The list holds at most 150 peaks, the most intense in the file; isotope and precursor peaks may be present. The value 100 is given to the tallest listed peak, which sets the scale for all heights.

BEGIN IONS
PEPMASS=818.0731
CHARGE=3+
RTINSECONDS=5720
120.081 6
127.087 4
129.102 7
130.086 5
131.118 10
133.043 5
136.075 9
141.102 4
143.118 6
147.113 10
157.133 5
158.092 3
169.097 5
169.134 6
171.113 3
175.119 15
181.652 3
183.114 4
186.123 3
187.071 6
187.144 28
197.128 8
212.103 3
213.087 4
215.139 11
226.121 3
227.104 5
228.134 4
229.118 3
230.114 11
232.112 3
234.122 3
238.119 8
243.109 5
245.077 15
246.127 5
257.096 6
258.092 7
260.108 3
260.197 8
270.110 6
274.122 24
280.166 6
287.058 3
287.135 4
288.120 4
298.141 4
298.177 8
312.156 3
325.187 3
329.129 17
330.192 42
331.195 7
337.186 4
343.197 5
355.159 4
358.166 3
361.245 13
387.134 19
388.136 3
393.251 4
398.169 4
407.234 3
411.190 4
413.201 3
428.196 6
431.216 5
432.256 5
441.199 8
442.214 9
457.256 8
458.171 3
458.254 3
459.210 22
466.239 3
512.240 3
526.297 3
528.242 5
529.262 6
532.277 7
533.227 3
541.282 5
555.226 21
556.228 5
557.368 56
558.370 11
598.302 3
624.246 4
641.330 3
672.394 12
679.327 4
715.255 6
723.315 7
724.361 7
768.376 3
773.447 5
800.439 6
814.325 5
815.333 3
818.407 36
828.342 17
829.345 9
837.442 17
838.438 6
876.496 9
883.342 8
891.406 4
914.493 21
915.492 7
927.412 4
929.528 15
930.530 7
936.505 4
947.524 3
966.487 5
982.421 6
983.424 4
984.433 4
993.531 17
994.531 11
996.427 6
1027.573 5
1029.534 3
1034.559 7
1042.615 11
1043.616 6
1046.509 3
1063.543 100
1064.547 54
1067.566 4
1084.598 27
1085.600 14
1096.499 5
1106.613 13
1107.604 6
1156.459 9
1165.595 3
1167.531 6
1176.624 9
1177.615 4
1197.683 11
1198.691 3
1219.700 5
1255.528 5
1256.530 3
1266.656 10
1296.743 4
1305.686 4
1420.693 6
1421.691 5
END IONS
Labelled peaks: y1-18 = 129.102, y1-17 = 130.086, imm. C(cam) = 133.043, y1 = 147.113, a2 = 246.127, y2 = 260.197, b2 = 274.122, internal PVT-18 = 280.166, internal EPA = 298.141, internal PVT = 298.177, internal DPV = 312.156, internal C[Carbamidomethyl]PA = 329.129, y3 = 361.245, internal PC[Carbamidomethyl]E = 387.134, internal PC[Carbamidomethyl]E+i = 388.136, internal DPVT = 413.201, internal PAC[Carbamidomethyl]V = 428.196, b4 = 442.214, internal APC[Carbamidomethyl]E = 458.171, internal PAC[Carbamidomethyl]VL = 541.282, internal PAPC[Carbamidomethyl]E = 555.226, internal PAPC[Carbamidomethyl]E+i = 556.228, y5 = 557.368, y5+i = 558.370, internal PAC[Carbamidomethyl]VLG = 598.302, y6 = 672.394, internal PC[Carbamidomethyl]EPAC[Carbamidomethyl] = 715.255, b7 = 828.342, b7+i = 829.345, y8 = 914.493, y8+i = 915.492, b9 = 996.427, y9 = 1027.573, y10-17 = 1067.566, y10 = 1084.598, y10+i = 1085.600, b10 = 1156.459, y11 = 1197.683, y11+i = 1198.691, b11 = 1255.528, b11+i = 1256.530, y12 = 1296.743
Matches: {"LC[Carbamidomethyl]PAPC[Carbamidomethyl]EPAC[Carbamidomethyl]VLGINQDPVTIK": 0.99}
Mods: carbamidomethylation on C2, carbamidomethylation on C6 and carbamidomethylation on C10; Formula: C105H174N28O33S3; Mass error: +0.6 ppm; Intensity explained: 33%; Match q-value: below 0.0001; Protein match: Glutamate synthase [NADPH] small chain (gltD, P9WN19); Protein positions: 97-118; Protein's organism: Mycobacterium tuberculosis; Stretches of unproven order: L1-C2, P3-A4, P5-E7, P8-A9, N15-Q16, P18-V19
Another precursor seems to contribute: TIDEIPELYESAVR/2 at m/z 817.92, with y1 = 175.119, b2 = 215.139, y4 = 432.256, b4 = 459.210, y6 = 724.361, y7 = 837.442, y8 = 966.487, y9 = 1063.543, y10 = 1176.624, y12 = 1420.693

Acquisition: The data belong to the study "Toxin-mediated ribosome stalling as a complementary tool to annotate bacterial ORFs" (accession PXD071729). Sample source (organism): Mycobacterium tuberculosis H37Rv. The proteins underwent trypsin digestion. The mass spectrometer was Orbitrap Eclipse.